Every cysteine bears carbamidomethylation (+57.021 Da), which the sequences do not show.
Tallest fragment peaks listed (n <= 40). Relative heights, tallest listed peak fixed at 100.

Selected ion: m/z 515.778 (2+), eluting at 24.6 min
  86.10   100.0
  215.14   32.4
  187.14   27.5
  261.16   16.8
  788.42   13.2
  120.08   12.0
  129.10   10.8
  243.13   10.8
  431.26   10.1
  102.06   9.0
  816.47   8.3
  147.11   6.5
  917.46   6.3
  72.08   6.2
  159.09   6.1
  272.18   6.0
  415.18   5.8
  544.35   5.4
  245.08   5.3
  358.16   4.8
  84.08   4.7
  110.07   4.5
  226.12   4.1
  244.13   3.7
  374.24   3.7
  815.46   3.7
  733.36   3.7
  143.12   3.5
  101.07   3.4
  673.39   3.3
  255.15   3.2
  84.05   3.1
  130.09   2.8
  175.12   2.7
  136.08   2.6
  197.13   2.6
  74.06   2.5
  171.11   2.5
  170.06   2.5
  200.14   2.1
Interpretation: LEDELGINK, 99%
Molecular formula: C44H75N11O17
Calculated monoisotopic mass: 1029.5342 Da
Bonds covered: 8 of 8
Measured neutral mass: 1029.541 Da
Order taken from the database: none
Peak identities: {"84.05": "imm E-H2O", "84.08": "imm K-NH3", "86.10": "imm L/I", "102.06": "imm E", "129.10": "y1-H2O", "130.09": "y1-NH3", "143.12": "int(LG-CO)", "147.11": "y1", "171.11": "int(LG)", "215.14": "a2", "243.13": "b2", "244.13": "y2-NH3", "245.08": "int(ED)", "261.16": "y2", "358.16": "b3", "374.24": "y3", "415.18": "int(DELG)", "431.26": "y4", "544.35": "y5", "673.39": "y6", "788.42": "y7", "917.46": "y8"}

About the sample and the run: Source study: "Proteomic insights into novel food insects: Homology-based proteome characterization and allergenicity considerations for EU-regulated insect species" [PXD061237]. The peptides come from proteins digested with trypsin. For these measurements the instrument was Q Exactive HF.